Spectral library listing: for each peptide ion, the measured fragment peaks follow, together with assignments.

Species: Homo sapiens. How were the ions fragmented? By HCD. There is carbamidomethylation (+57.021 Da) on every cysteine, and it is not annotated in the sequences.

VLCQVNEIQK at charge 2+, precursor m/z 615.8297
86.097 984 immonium L/I
101.071 122 immonium Q
102.056 59 immonium E
110.072 128
120.081 89
129.102 395 y1-H2O
130.086 154 y1-NH3
131.118 63
133.043 522 immonium C(cam)
143.118 73
147.113 367 y1
171.113 118
173.055 60
175.119 110
178.064 150
184.072 63
185.165 999 a2
195.088 126
199.181 76
212.067 93
213.160 350 b2
215.138 67 int. EI-CO
226.154 97
229.093 161
243.132 111 int. EI
244.093 108 int. NE
257.161 118 y2-H2O
258.144 131 y2-NH3
260.197 99
270.180 136
274.122 81 int. LC
275.171 189 y2
289.096 288 int. CQ
302.097 65
356.218 66
357.177 139 int. NEI
373.190 115 b3
388.166 95 int. CQV
388.255 82 y3
449.193 138
500.745 68 y8-H2O++
501.244 196 b4
509.753 274 y8++
517.297 92 y4
562.275 185
606.313 67
631.245 92
631.340 353 y5
675.359 383
730.410 404 y6
744.333 69
774.428 235
830.459 90
831.464 117
832.408 84
841.441 205 y7-NH3
846.464 118
858.466 289 y7
902.487 151
959.538 78
989.485 64
1001.466 106 y8-NH3
1003.539 162
1018.499 632 y8
Chance of being right: 0.99

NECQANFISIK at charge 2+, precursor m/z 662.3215
101.072 95 immonium Q
102.055 323 immonium E
110.071 93
116.017 79
120.081 175 immonium F
129.066 130
129.102 311 y1-H2O
130.086 257 y1-NH3
133.043 577 immonium C(cam)
147.113 707 y1
157.061 139
171.077 114
178.064 160
181.061 174
185.056 156
187.144 139
198.087 123
199.071 346
199.180 253
216.098 974 a2
226.082 578 b2-H2O
244.093 943 b2
260.197 194 y2
272.069 192
278.077 78
289.096 283 int. CQ
300.065 130
322.187 364
325.150 106
333.155 117 int. ANF
343.161 202
347.229 999 y3
360.134 91 int. CQA
375.203 91 int. NFI
387.094 82 b3-NH3
400.127 89
404.123 328 b3
428.124 79
442.236 118
460.313 335 y4
461.213 79 int. QANF
515.266 85
532.272 144
534.267 163
540.781 126 y9++
541.282 134 y9++ isotope
604.219 86
607.381 327 y5
621.242 127
644.313 84
671.325 220
721.424 591 y6
784.407 227
792.460 996 y7
826.363 188
882.911 93
883.488 280
903.495 333 y8-NH3
920.520 543 y8
982.544 206
1063.528 108 y9-NH3
1080.550 753 y9
1110.461 111
1219.575 293
Chance of being right: 0.99